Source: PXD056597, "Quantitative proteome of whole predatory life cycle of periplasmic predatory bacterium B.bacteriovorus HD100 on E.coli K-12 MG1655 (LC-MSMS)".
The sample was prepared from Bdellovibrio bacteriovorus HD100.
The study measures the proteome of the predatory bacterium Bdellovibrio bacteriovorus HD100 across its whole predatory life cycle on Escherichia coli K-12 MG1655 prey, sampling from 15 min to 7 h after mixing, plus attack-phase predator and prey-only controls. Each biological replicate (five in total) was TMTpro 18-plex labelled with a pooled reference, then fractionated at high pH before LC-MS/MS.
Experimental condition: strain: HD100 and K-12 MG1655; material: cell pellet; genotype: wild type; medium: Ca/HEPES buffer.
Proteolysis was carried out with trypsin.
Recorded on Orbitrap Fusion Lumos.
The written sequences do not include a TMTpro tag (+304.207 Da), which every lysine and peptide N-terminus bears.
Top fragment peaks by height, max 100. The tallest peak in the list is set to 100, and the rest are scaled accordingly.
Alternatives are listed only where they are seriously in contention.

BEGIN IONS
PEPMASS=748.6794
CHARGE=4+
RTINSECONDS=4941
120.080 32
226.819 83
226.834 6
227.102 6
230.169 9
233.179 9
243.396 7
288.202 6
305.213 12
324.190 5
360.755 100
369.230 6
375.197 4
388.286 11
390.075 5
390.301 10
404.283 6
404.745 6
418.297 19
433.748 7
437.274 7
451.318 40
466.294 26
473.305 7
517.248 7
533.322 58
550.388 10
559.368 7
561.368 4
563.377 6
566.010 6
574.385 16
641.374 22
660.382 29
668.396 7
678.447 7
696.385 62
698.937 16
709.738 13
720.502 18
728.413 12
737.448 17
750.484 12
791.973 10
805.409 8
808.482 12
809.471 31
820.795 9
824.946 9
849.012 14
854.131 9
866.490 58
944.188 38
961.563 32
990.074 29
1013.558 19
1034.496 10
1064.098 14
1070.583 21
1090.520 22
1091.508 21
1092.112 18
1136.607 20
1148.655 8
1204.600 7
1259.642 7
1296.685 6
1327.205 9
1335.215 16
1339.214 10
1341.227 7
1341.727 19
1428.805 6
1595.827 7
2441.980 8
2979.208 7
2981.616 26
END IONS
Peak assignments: y(1) +K (451.318) | y(3) +LR (720.502) | y(3)^2 (360.755) | y(6)^2 +KED (698.937) | y(6)^3 (466.294) | y(8)^2 +AD (791.973) | y(9)^3 +L (566.010) | y(11)^2 +PE (961.563) | y(11)^3 (641.374) | y(12)^2 +G (990.074) | y(12)^3 (660.382) | y(14)^2 +GF (1092.112) | y(14)^3 (728.413) | y(15)^2 +L (1148.655) | b(1) +L (418.297) | b(2) +D (533.322) | b(3) +Y (696.385) | b(4) +L (809.471) | b(5) +G (866.490) | b(6) +F (1013.558) | b(7) +G (1070.583) | b(9) +PE (1296.685) | b(12) +LAD (1595.827) | b(15)^2 +KED (1136.607) | a(1) (390.301) | a(3) (668.396) | int. PE (227.102) | immonium F (120.080) | cleaved tag (305.213)
Matches:
- LDYLGFGPELADKEDLRK (0.99)
Elemental formula: C118[13C]21H222N26[15N]6O39
Theoretical neutral mass: 2990.6899 Da
Backbone bonds with an ion: 12 of 17
Protein match: ABC-type dipeptide/oligopeptide/nickel transport systems (oppA, Q6MLN5)
Taxon: Bdellovibrio bacteriovorus